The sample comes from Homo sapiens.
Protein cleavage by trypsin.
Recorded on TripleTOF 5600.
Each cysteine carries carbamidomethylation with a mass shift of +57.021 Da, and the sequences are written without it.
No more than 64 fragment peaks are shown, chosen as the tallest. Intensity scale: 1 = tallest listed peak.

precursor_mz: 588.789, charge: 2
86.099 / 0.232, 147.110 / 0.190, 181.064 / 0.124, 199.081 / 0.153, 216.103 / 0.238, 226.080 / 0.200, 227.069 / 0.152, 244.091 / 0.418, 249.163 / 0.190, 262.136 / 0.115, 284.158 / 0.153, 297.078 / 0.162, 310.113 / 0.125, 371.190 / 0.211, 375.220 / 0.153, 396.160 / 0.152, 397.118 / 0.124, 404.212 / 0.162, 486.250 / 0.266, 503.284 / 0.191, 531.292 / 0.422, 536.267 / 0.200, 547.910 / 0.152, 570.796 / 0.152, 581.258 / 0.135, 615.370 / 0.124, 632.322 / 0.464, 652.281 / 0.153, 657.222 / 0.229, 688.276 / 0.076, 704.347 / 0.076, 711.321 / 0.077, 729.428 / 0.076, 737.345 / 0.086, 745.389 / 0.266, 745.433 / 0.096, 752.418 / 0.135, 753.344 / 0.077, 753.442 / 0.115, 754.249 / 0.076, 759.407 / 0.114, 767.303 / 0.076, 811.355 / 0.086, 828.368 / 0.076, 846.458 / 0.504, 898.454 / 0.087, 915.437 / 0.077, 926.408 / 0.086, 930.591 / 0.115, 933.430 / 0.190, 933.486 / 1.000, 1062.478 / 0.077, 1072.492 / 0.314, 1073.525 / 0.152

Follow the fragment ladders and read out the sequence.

At charge 2+, a precursor m/z of 588.789 gives a neutral mass of 1175.563 Da.

Here is the y series, read from the C-terminus and starting from water plus a proton (19.018):
y1 147.110: +128.092 = K
y2 262.136: +115.026 = D
y3 375.220: +113.084 = L/I
y4 503.284: +128.064 = Q
y5 632.322: +129.038 = E
y7 846.458: +214.136 = a mass that would fit L/I + T
y8 933.486: +87.028 = S
How far from the last y ion to MH+? 243.08 = a mass that would fit D + Q, or E + N, or G + W

Stepping through the b ions from the N-terminus, beginning from a proton (1.007):
b2 244.091: +243.084 = a mass that would fit D + Q, or E + N, or G + W
b? 915.437: +671.346 = residues not identified by this step
From the final b ion to the full peptide (MH+, water subtracted): 243.12 = a mass that would fit D + K, or R + S

So far the sequence reads <gap 243.084>S<gap 214.136>EQLDK, with masses in place of the unread parts. I and L are not distinguished.

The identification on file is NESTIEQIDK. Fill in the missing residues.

Gap 243.084 -> NE (243.086)
Gap 214.136 -> TI (214.132)
Whole peptide: calculated 1175.567 Da, measured 1175.563.

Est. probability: 99%
Peak labels:
immonium L/I: 86.10
y1: 147.11
b2-H2O: 226.08
b2-NH3: 227.07
b2: 244.09
y2: 262.14
internal-IEQ: 371.19
y3: 375.22
y4-NH3: 486.25
y4: 503.28
y5: 632.32
y7: 846.46
b8: 915.44
y8: 933.49